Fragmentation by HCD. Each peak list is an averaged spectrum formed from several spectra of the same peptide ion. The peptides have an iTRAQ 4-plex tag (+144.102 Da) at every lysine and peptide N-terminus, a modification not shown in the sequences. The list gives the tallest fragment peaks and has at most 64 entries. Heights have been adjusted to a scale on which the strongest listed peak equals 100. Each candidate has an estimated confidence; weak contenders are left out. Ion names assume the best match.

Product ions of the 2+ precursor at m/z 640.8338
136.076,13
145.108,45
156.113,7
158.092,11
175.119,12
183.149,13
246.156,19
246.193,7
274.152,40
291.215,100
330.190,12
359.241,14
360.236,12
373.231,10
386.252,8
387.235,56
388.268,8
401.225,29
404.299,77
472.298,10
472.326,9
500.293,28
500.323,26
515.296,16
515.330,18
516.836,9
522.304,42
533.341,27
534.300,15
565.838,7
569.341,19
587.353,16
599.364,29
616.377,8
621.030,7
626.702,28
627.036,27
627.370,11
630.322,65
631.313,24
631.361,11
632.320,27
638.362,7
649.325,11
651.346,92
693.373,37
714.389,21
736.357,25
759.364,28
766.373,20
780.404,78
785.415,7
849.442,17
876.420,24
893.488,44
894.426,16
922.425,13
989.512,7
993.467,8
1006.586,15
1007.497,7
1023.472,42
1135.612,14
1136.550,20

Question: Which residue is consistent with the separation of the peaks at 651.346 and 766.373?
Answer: The two peaks differ by 115.027; this matches aspartate (D), residue mass 115.027.

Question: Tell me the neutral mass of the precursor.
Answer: A neutral mass of 1279.653 Da follows from (m/z − 1.00728) × 2.

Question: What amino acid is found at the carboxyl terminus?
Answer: R, arginine.

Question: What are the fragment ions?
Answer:
- 136.076: immonium Y
- 145.108: intact tag
- 158.092: y1-NH3
- 175.119: y1
- 359.241: y3
- 387.235: b2
- 515.296: b3
- 522.304: y4
- 630.322: b4
- 632.320: precursor-NH3++
- 651.346: y5
- 759.364: b5
- 766.373: y6
- 876.420: y7-H2O
- 894.426: y7
- 922.425: b6
- 993.467: b7
- 1023.472: y8

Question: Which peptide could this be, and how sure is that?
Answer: LEQDEYALR - 99%

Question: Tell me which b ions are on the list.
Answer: b2, b3, b4, b5, b6 and b7.

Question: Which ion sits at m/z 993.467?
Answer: At m/z 993.467: b7, corresponding to the first 7 residues (LEQDEYA), charge 1+.